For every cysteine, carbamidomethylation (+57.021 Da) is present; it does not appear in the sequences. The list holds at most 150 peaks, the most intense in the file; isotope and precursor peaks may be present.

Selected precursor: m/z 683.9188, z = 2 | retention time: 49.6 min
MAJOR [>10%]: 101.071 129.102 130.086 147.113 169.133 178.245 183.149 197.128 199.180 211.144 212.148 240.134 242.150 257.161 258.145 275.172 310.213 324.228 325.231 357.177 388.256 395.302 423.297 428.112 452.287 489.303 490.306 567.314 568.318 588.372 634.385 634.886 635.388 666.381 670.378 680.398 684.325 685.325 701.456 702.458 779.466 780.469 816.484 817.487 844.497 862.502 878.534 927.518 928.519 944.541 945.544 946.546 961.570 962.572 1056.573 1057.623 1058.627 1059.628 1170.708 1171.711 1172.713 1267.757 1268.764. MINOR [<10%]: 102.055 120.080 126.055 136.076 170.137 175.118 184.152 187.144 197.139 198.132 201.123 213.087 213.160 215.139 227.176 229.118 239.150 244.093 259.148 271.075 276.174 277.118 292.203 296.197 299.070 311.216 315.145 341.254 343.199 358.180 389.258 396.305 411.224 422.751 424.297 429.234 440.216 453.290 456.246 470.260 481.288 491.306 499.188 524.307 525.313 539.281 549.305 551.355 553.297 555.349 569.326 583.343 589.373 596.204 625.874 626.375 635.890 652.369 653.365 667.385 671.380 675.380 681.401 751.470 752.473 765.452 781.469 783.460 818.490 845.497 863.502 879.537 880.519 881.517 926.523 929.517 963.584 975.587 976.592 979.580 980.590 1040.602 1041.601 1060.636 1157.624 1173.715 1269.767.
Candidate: VPLLQDLVTIQK
Chance of being right: 0.99
Chemical formula: C63H111N15O18
Precursor mass error: -0.1 ppm
Share of listed intensity explained: 83%
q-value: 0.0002
Measured neutral mass: 1365.823 Da
Residues the ladder does not order: none
Peak assignments:
101.07 → Q immonium
129.10 → y1-H2O
130.09 → y1-NH3
147.11 → y1
169.13 → a2
170.14 → a2 isotope
183.15 → int(PL-CO)
184.15 → int(PL-CO) isotope
187.14 → int(TI-CO)
197.13 → b2
198.13 → b2 isotope
199.18 → int(LL-CO)
201.12 → int(VT)
211.14 → int(PL)
212.15 → int(PL) isotope
213.16 → int(LV)
215.14 → int(TI)
227.18 → int(LL)
229.12 → int(DL)
242.15 → int(LQ)
244.09 → int(QD)
257.16 → y2-H2O
258.15 → y2-NH3
259.15 → y2-NH3 isotope
275.17 → y2
276.17 → y2 isotope
292.20 → b3-H2O
310.21 → b3
311.22 → b3 isotope
324.23 → int(PLL)
325.23 → int(PLL) isotope
343.20 → int(TIQ)
357.18 → int(LQD)
358.18 → int(LQD) isotope
388.26 → y3
389.26 → y3 isotope
395.30 → a4
396.31 → a4 isotope
423.30 → b4
424.30 → b4 isotope
429.23 → int(DLVT)
452.29 → int(PLLQ)
453.29 → int(PLLQ) isotope
456.25 → int(QDLV)
470.26 → int(LLQD)
489.30 → y4
490.31 → y4 isotope
491.31 → y4 2nd isotope
551.36 → b5
567.31 → int(PLLQD)
568.32 → int(PLLQD) isotope
569.33 → int(PLLQD) 2nd isotope
588.37 → y5
589.37 → y5 isotope
625.87 → y11-NH3++
626.38 → y11-NH3++ isotope
634.39 → y11++
634.89 → y11++ isotope
635.39 → y11++ 2nd isotope
635.89 → y11++ 3rd isotope
666.38 → b6
667.39 → b6 isotope
680.40 → int(PLLQDL)
681.40 → int(PLLQDL) isotope
701.46 → y6
702.46 → y6 isotope
751.47 → a7
752.47 → a7 isotope
779.47 → b7
780.47 → b7 isotope
781.47 → b7 2nd isotope
816.48 → y7
817.49 → y7 isotope
818.49 → y7 2nd isotope
878.53 → b8
879.54 → b8 isotope
926.52 → y8-H2O
927.52 → y8-NH3
928.52 → y8-NH3 isotope
929.52 → y8-NH3 2nd isotope
944.54 → y8
945.54 → y8 isotope
946.55 → y8 2nd isotope
961.57 → b9-H2O
962.57 → b9-H2O isotope
963.58 → b9-H2O 2nd isotope
979.58 → b9
1040.60 → y9-NH3
1041.60 → y9-NH3 isotope
1057.62 → y9
1058.63 → y9 isotope
1059.63 → y9 2nd isotope
1060.64 → y9 3rd isotope
1170.71 → y10
1171.71 → y10 isotope
1172.71 → y10 2nd isotope
1173.72 → y10 3rd isotope
1267.76 → y11
1268.76 → y11 isotope
1269.77 → y11 2nd isotope

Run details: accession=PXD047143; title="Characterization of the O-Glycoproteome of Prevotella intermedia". organism=Prevotella intermedia ATCC 25611 = DSM 20706. Sample conditions: strain: ATCC 25611. Digested with trypsin. Instrument: Orbitrap Fusion Lumos.